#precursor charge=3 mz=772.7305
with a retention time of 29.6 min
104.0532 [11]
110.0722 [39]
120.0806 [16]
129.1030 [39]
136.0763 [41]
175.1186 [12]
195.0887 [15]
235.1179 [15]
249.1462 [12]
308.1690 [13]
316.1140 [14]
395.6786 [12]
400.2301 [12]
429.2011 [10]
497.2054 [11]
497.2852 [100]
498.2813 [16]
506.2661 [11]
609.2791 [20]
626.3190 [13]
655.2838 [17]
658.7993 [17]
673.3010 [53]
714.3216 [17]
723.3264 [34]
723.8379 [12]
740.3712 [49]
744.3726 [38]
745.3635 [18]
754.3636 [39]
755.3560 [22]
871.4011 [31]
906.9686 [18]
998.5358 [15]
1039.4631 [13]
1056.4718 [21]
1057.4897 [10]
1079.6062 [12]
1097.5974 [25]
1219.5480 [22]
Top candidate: EADILGKASLVYGQMNEPPGAR, probability 0.99
Molecular formula: C100H162N28O33S | Theoretical neutral mass: 2315.1580 Da | Intensity explained: 42% | Bonds covered: 11 of 21 | Source protein: ATP synthase subunit beta (atpD, A0A4P6I4U9)
Peaks accounted for:
104.0532: imm M
136.0763: imm Y
175.1186: y1
249.1462: y5²⁺
316.1140: b3
400.2301: y4
429.2011: b4
497.2852: y5
626.3190: y6
740.3712: y7
871.4011: y8
998.5358: b10
1039.4631: y10-NH3
1056.4718: y10
1079.6062: b11-H2O
1219.5480: y11

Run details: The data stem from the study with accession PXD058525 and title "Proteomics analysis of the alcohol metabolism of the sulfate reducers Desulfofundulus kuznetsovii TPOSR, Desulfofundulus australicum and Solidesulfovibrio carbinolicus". Conditions of this sample: material: cells; genotype: wild type; treatment: electron donor: ethanol; dose: 20 mM; medium: sulfate basal medium with cobalt and vitamin B12; time: mid-exponential phase. Peptides were generated by digestion with trypsin. Spectra were recorded on Orbitrap Exploris 480 using HCD fragmentation.